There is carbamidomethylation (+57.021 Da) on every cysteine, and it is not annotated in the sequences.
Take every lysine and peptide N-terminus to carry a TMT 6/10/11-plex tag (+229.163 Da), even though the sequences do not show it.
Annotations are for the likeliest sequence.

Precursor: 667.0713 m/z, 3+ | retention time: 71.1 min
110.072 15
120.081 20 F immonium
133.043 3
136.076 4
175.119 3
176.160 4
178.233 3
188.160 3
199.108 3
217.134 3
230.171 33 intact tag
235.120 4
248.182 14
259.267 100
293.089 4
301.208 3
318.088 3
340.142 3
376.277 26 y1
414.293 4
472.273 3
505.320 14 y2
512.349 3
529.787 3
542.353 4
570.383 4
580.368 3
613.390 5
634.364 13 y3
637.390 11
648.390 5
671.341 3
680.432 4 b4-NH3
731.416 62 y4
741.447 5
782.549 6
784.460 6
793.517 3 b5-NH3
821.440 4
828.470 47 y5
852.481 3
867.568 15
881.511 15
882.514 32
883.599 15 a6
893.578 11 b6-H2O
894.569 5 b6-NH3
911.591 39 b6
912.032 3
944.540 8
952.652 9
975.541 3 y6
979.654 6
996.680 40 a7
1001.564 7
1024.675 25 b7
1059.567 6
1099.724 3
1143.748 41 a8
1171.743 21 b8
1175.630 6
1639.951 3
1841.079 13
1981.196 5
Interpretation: IRPTITIFPPEEK
Probability: 99%
Alternatives: n/a
Modified residues: only the fixed ones
Chemical formula: C88[13C]8H157N19[15N]2O24
Calculated mass: 1998.1919 Da
Explained intensity: 53%
Bonds covered: 7 of 12
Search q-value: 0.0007
Organism: Bacillus subtilis
Neutral mass: 1998.192 Da
Order not shown by the fragments: I1-T6

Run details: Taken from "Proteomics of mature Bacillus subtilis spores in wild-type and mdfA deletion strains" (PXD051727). Species of origin: Bacillus subtilis PY79. Experimental condition: strain: PY79; material: mature spores; extract: high pH reversed-phase peptide fraction; fraction: 6. The peptides result from digestion with trypsin. Tandem mass spectra were obtained on Orbitrap Fusion.